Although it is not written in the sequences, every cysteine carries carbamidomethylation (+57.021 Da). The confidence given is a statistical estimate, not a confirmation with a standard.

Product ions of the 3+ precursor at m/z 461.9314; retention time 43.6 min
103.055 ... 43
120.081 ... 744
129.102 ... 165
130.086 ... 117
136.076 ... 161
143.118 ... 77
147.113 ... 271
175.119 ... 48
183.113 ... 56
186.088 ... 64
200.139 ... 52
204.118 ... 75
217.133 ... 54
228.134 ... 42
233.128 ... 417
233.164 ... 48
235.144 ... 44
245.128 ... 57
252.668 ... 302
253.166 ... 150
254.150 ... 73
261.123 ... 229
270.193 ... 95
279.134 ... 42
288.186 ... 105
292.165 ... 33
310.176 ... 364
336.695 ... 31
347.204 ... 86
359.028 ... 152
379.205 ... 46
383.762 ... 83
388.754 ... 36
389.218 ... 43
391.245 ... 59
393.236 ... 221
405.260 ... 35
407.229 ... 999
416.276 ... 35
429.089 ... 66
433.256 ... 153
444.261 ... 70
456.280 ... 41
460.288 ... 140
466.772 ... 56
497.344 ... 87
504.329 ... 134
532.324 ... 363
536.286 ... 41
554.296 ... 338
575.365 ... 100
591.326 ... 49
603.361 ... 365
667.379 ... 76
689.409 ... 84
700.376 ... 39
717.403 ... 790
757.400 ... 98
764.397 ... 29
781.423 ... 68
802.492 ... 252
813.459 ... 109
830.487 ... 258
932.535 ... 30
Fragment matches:
120.08 → immonium F
129.10 → y1-H2O
130.09 → y1-NH3
136.08 → immonium Y
147.11 → y1
186.09 → internal AN
200.14 → internal NI-CO
204.12 → y3 2+
217.13 → b3 2+
228.13 → internal NI
233.13 → internal PY-CO
245.13 → internal FP
253.17 → b2-NH3
261.12 → internal PY
270.19 → b2
292.17 → y2-H2O
310.18 → y2
389.22 → y3-H2O
405.26 → a3
407.23 → y3
433.26 → b3
504.33 → a4
532.32 → b4
536.29 → y4-H2O
554.30 → y4
575.37 → a5
603.36 → b5
667.38 → y5
689.41 → a6
700.38 → b6-NH3
717.40 → b6
764.40 → y6-NH3
781.42 → y6
802.49 → a7
813.46 → b7-NH3
830.49 → b7
Rank 1: LRYVANIFPYK, probability 0.65; else LRYVANLFPYK, probability 0.35
I/L variants: identical fragment masses.
Observed mass: 1382.772 Da

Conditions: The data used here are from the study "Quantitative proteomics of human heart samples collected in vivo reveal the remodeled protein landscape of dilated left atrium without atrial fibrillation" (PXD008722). In terms of species, the sample is from Homo sapiens. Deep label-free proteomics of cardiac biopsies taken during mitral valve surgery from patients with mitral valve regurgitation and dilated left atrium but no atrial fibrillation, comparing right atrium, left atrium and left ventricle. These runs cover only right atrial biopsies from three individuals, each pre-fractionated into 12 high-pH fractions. Sample details: material: right atrium biopsy; clinical group: mitral valve regurgitation; fraction: 7. The proteins underwent trypsin digestion. Run on Q Exactive, fragmented with HCD.